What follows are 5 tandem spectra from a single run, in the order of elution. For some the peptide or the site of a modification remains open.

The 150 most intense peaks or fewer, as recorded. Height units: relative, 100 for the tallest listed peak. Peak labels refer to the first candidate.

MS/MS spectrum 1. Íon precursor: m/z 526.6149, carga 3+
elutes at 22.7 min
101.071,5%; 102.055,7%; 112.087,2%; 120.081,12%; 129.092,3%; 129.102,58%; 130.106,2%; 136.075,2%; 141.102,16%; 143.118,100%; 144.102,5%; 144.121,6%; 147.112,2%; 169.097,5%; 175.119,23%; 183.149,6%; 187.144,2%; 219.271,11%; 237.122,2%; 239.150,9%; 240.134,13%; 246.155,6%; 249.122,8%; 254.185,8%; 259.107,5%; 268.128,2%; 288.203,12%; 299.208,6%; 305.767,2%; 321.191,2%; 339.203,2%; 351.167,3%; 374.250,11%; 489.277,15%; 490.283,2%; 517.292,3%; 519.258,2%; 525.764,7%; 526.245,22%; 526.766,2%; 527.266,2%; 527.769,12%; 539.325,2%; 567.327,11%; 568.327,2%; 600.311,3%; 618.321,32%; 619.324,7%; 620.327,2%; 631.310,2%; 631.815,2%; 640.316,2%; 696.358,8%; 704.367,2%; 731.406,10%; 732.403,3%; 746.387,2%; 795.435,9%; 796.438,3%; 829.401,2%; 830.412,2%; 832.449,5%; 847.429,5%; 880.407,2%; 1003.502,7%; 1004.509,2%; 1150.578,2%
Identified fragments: immonium E (102.055) | immonium R-NH3 (112.087) | immonium F (120.081) | b2-H2O(2+) (141.102) | a1 (143.118) | a1 iso1 (144.121) | y1 (175.119) | y2 (246.155) | b2 (299.208) | y3 (374.250) | y4 (489.277) | y4 iso1 (490.283) | y5-H2O (600.311) | y5 (618.321) | y5 iso1 (619.324) | y5 iso2 (620.327) | y11-H2O(2+) (631.310) | y11-H2O(2+) iso1 (631.815) | y11(2+) (640.316) | y12(2+) (704.367) | y6 (731.406) | y6 iso1 (732.403) | b6 (746.387) | b7-NH3 (830.412) | y7 (832.449) | b7 (847.429) | y9 (1003.502) | y9 iso1 (1004.509) | y10 (1150.578)
Shortlist:
* [Carbamidomethyl]-LKEFGNTLEDKAR [85%]
* something else [15%]
Calculated mass: 1576.8209 Da

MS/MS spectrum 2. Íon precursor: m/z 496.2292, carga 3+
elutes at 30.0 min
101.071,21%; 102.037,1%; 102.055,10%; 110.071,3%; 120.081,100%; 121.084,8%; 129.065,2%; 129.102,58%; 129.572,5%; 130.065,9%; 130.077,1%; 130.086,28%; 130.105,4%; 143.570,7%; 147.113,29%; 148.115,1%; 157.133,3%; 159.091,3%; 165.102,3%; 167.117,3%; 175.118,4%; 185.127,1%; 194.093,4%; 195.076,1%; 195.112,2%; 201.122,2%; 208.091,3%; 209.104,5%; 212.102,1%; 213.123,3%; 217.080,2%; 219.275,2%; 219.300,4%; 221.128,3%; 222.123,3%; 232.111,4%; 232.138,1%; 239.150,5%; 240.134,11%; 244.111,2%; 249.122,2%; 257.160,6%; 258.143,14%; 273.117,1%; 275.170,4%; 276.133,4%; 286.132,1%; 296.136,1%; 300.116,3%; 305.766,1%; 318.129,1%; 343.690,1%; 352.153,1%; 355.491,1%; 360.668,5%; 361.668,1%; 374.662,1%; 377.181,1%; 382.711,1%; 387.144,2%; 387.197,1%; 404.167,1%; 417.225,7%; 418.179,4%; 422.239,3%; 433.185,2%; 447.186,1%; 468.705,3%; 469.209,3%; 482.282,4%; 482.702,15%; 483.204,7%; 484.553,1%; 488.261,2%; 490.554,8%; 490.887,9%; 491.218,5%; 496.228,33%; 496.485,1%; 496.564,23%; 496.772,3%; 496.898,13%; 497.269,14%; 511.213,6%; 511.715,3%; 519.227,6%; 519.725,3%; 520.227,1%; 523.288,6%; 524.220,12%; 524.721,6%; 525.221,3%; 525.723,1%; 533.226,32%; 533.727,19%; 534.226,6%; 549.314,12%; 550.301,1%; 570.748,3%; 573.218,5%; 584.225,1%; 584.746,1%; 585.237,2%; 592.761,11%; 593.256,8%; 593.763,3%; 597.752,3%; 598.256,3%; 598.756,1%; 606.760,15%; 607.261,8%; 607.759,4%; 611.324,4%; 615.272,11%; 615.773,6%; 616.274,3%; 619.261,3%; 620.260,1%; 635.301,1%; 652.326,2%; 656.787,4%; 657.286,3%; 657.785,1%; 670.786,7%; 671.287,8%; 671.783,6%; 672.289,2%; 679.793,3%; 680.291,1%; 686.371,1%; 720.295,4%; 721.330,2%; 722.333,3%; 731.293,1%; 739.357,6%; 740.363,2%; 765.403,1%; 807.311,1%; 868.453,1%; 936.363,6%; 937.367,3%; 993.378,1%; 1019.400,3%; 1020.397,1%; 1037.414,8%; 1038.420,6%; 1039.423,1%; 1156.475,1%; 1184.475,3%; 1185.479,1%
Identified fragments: no assignments
Shortlist: unidentified

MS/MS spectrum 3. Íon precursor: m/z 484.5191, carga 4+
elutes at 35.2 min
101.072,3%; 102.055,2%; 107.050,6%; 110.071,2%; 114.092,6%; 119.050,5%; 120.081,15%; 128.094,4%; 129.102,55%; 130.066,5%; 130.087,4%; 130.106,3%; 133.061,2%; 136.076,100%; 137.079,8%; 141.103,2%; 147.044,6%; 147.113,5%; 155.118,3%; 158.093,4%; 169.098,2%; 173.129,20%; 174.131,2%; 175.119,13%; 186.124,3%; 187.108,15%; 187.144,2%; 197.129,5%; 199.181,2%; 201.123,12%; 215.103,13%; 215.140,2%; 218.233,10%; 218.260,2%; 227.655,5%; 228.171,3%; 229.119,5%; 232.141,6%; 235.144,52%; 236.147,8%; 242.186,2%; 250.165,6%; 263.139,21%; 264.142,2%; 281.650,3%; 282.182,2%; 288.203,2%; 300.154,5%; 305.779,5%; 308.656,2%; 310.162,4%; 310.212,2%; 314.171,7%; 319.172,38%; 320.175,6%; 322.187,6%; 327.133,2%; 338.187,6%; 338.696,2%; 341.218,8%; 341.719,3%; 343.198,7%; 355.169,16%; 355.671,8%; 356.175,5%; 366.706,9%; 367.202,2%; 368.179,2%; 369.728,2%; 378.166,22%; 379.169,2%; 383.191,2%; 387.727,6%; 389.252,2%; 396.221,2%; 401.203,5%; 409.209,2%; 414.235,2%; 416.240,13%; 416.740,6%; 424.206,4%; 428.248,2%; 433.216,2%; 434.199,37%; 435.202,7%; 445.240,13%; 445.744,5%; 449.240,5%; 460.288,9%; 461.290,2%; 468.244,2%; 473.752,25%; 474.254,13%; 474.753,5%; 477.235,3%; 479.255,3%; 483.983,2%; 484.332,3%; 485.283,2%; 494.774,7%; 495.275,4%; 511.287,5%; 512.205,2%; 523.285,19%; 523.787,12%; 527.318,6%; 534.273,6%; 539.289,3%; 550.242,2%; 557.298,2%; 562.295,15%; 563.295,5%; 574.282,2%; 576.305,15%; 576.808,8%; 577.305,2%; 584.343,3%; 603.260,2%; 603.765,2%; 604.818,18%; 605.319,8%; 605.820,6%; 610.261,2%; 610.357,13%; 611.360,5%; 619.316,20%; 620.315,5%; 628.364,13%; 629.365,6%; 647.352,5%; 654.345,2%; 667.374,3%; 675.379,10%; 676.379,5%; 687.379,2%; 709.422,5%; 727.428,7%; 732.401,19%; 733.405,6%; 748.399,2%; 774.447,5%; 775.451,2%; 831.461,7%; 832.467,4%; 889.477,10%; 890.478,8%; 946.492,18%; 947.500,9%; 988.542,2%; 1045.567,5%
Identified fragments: immonium Y (136.076) | immonium Y iso1 (137.079) | y1-NH3 (158.093) | int. TV-CO (173.129) | int. TV-CO iso1 (174.131) | y1 (175.119) | int. VD-CO (187.108) | int. TV (201.123) | int. VD (215.103) | b2 (228.171) | int. DL (229.119) | y2 (232.141) | int. VY-CO (235.144) | int. VY-CO iso1 (236.147) | int. VY (263.139) | int. VY iso1 (264.142) | int. DLA (300.154) | y5(2+) (310.162) | int. VDV (314.171) | y3 (319.172) | y3 iso1 (320.175) | b3 (343.198) | y6(2+) (366.706) | int. YVD (378.166) | int. YVD iso1 (379.169) | int. DLAT (401.203) | int. LK[Carbamidomethyl]D (414.235) | y7(2+) (416.240) | y7(2+) iso1 (416.740) | int. KDLA (428.248) | y4 (434.199) | y4 iso1 (435.202) | y8(2+) (473.752) | y8(2+) iso1 (474.254) | y8(2+) iso2 (474.753) | int. VYVD (477.235) | y9(2+) (523.285) | y9(2+) iso1 (523.787) | b5 (527.318) | y10(2+) (604.818) | y10(2+) iso1 (605.319) | y10(2+) iso2 (605.820) | b6-H2O (610.357) | b6-H2O iso1 (611.360) | y5 (619.316) | y5 iso1 (620.315) | b6 (628.364) | b6 iso1 (629.365) | y11(2+) (654.345) | b7-H2O (709.422) | b7 (727.428) | y6 (732.401) | y6 iso1 (733.405) | y7 (831.461) | y7 iso1 (832.467) | y8 (946.492) | y8 iso1 (947.500) | y9 (1045.567)
Shortlist:
* VKDLATVYVDVLK[Carbamidomethyl]DSGR [60%]
* VKDLATVYVD[Carbamidomethyl]VLKDSGR [15%]
* something else [25%]
Localization is not certain.

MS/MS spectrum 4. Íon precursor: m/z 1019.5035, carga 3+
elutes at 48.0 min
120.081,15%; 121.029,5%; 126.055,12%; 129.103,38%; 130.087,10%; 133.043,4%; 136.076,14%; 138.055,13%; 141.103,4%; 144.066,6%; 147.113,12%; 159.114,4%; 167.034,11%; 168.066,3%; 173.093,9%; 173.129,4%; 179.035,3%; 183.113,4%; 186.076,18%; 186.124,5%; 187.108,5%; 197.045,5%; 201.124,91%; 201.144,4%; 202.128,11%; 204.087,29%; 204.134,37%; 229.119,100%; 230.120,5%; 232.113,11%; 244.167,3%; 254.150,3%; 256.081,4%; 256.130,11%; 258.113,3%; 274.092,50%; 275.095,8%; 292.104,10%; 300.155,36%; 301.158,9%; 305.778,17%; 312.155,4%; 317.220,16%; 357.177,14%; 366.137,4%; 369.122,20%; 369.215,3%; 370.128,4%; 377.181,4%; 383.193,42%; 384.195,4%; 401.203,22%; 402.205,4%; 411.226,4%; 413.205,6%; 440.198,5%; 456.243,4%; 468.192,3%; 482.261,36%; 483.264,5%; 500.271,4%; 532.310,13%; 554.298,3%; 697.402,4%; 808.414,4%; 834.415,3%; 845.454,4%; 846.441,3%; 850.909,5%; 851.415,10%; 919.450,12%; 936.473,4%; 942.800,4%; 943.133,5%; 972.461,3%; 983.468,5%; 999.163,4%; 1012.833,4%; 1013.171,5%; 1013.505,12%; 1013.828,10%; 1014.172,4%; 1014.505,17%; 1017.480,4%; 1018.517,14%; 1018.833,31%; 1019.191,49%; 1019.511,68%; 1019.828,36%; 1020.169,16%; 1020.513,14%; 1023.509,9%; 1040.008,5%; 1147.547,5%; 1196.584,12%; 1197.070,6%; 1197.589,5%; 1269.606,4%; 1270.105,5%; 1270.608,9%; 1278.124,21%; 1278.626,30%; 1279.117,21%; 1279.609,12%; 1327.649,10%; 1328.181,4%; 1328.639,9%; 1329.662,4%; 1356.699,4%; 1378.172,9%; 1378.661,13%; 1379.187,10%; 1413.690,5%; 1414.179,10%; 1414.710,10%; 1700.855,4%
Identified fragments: immonium F (120.081) | y1-H2O (129.103) | y1-NH3 (130.087) | immonium Y (136.076) | y1 (147.113) | y3(2+) (159.114) | int. AT (173.093) | y2-H2O (186.124) | y2-NH3 (187.108) | a2 (201.124) | a2 iso1 (202.128) | y2 (204.134) | b2 (229.119) | b2 iso1 (230.120) | b3 (300.155) | b3 iso1 (301.158) | y3 (317.220) | b4-H2O (383.193) | b4-H2O iso1 (384.195) | b4 (401.203) | b4 iso1 (402.205) | b5-H2O (482.261) | b5-H2O iso1 (483.264) | b5 (500.271) | y6 (532.310) | y8 (808.414) | y16(2+) (850.909) | y16(2+) iso1 (851.415) | y9-NH3 (919.450) | y9 (936.473) | y18(2+) (972.461) | parent-H2O(3+) (1013.505) | b18(2+) (1017.480) | y10 (1023.509) | y23-NH3(2+) (1270.608) | y25(2+) (1379.187) | y26(2+) (1414.710) | y16 (1700.855)
Shortlist:
* DLATVYVDVLKDSGRDYVSQFEGSALGK with an aluminium ion in place of three protons (+23.958 Da) (unlocalised) [40%]
* something else [60%]

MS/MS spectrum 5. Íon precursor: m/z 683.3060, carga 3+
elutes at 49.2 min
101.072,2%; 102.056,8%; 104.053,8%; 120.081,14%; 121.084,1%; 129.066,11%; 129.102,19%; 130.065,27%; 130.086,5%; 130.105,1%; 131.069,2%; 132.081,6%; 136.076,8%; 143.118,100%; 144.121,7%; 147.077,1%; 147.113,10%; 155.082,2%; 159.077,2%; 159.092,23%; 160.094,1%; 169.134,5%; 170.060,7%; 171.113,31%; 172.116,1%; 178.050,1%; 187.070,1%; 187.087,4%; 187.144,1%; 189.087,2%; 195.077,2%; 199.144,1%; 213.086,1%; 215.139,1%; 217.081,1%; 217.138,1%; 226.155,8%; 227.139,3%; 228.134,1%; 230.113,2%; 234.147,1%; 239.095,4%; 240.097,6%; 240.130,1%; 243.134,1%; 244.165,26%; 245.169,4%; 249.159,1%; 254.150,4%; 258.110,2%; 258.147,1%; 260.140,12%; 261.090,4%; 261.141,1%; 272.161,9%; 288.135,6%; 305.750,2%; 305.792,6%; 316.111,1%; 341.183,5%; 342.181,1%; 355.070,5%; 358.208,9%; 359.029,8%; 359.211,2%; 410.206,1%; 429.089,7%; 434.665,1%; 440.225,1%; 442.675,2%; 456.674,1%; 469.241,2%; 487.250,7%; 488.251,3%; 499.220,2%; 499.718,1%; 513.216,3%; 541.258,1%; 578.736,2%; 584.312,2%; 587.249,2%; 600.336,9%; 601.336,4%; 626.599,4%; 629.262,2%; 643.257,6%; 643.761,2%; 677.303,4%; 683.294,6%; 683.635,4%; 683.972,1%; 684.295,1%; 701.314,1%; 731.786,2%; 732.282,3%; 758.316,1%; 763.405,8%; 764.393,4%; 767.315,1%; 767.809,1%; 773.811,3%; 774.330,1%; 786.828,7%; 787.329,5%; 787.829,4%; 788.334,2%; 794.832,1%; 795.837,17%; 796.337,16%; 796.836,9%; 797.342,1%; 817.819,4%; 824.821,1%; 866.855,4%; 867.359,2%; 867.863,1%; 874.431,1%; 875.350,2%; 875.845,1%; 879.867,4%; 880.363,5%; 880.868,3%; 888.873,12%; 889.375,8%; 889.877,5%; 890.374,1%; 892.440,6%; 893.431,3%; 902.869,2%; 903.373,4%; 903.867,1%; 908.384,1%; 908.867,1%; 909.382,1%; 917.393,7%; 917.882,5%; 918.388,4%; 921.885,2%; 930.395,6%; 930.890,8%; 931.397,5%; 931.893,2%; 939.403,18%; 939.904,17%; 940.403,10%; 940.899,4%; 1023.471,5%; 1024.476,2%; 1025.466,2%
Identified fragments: immonium E (102.056) | immonium M (104.053) | y1-H2O (129.102) | y1-NH3 (130.086) | y1-H2O iso1 (130.105) | immonium Y (136.076) | a2 (143.118) | a2 iso1 (144.121) | y1 (147.113) | immonium W (159.092) | immonium W iso1 (160.094) | b2 (171.113) | b2 iso1 (172.116) | int. IT-CO (187.144) | int. IT (215.139) | y2-H2O (226.155) | y2-NH3 (227.139) | int. LE (243.134) | y2 (244.165) | y2 iso1 (245.169) | b3-H2O (254.150) | int. TW-CO (260.140) | int. ME (261.090) | int. TW-CO iso1 (261.141) | b3 (272.161) | int. TW (288.135) | y3-NH3 (341.183) | y3 (358.208) | y3 iso1 (359.211) | b4-H2O (440.225) | y4-H2O (469.241) | y4 (487.250) | y4 iso1 (488.251) | y5 (600.336) | y5 iso1 (601.336) | y15(3+) (626.599) | parent-H2O(3+) (677.303) | y12-H2O(2+) (758.316) | y6 (763.405) | y13-H2O(2+) (786.828) | y13-H2O(2+) iso1 (787.329) | y13-H2O(2+) iso2 (787.829) | y13-H2O(2+) iso3 (788.334) | y13(2+) (795.837) | y13(2+) iso1 (796.337) | y13(2+) iso2 (796.836) | y13(2+) iso3 (797.342) | y7-H2O (874.431) | y14-H2O(2+) (879.867) | y14-H2O(2+) iso1 (880.363) | y14-H2O(2+) iso2 (880.868) | y14(2+) (888.873) | y14(2+) iso1 (889.375) | y14(2+) iso2 (889.877) | y14(2+) iso3 (890.374) | y7 (892.440) | y15-H2O(2+) (930.395) | y15-H2O(2+) iso1 (930.890) | y15-H2O(2+) iso2 (931.397) | y15-H2O(2+) iso3 (931.893) | y15(2+) (939.403) | y15(2+) iso1 (939.904) | y15(2+) iso2 (940.403) | y15(2+) iso3 (940.899) | y8 (1023.471) | y8 iso1 (1024.476)
Shortlist:
* GITWGEETLMEYLENPK + a calcium ion in place of two protons (+37.947 Da) (site open) [90%]

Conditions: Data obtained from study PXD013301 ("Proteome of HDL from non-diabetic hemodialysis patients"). The sample was prepared from Homo sapiens. The study characterises the protein composition of HDL particles isolated from plasma of non-diabetic hemodialysis patients and compares it with HDL from healthy potential kidney donors. Label-free quantification identifies HDL proteins that are more or less abundant in hemodialysis patients. Digestion protease: trypsin. The peptides were measured on Q Exactive.